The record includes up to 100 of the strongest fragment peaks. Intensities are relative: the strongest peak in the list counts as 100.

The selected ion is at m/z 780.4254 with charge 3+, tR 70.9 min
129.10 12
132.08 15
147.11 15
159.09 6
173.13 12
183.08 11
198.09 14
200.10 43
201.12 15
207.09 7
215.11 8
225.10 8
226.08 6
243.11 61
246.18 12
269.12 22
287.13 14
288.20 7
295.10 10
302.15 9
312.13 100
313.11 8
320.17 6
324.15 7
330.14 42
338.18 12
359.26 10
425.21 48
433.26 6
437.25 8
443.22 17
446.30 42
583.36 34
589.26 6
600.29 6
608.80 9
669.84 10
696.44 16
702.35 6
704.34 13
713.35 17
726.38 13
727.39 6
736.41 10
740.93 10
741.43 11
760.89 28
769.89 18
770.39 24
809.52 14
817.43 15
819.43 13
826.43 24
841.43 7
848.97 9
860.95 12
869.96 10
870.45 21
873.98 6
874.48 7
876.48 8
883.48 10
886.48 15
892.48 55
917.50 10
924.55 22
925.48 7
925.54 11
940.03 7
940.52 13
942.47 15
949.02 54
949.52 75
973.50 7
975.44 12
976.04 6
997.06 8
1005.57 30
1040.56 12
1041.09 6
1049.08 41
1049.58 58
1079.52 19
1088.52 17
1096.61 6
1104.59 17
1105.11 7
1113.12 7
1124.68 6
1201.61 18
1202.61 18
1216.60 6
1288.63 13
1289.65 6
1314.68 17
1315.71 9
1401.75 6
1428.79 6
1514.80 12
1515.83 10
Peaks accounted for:
147.11,y1 +K
246.18,y2 +V
359.26,y3 +I
446.30,y4 +S
583.36,y5 +H
696.44,y6 +L
809.52,y7 +I
924.55,y8 +D
740.93,y13²⁺
848.97,y15²⁺ +TD
892.48,y16²⁺ +S
949.02,y17²⁺ +L
1005.57,y18²⁺ +L
1049.08,y19²⁺ +S
1113.12,y20²⁺ +Q
243.11,b2 +(+43.01)-AQ
330.14,b3 +S
443.22,b4 +L
129.10,y1-H2O
883.48,y16-H2O²⁺
1040.56,y19-NH3²⁺
1104.59,y20-NH3²⁺
225.10,b2-H2O
226.08,b2-NH3
312.13,b3-H2O
313.11,b3-NH3
425.21,b4-H2O
726.38,b7-H2O
869.96,b16-H2O²⁺
215.11,a2
302.15,a3
173.13,int. SL-CO
201.12,int. SL
320.17,int. LHS-H2O
338.18,int. LHS
437.25,int. HSIV
741.43,y13²⁺ isotope
949.52,y17²⁺ isotope
1049.58,y19²⁺ isotope
Peptide: (+43.01)-AQSLLSTDREASIDILHSIVK (prob. 0.99)
Modified residues: carbamylation on the N-terminus
Formula: C100H171N29O35
Matched intensity: 57%
Bonds covered: 15 of 20
Source protein: 26S proteasome non-ATPase regulatory subunit 11 (PSMD11, O00231)
Taxon: Homo sapiens
Neutral mass: 2338.254 Da
Residues the ladder does not order: T7-D8, R9-I13

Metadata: The origin of the sample is Homo sapiens. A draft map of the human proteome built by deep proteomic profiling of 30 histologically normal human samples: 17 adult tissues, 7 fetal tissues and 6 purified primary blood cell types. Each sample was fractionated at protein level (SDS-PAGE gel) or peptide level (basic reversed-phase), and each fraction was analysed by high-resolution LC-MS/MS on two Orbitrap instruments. The sample: clinical group: histologically normal; time: adult; material: monocytes; extract: basic reversed-phase peptide fractionation; method: basic reversed-phase fractionation, LTQ Orbitrap Elite; fraction: 16. Digestion protease: trypsin. How were the ions fragmented? By HCD.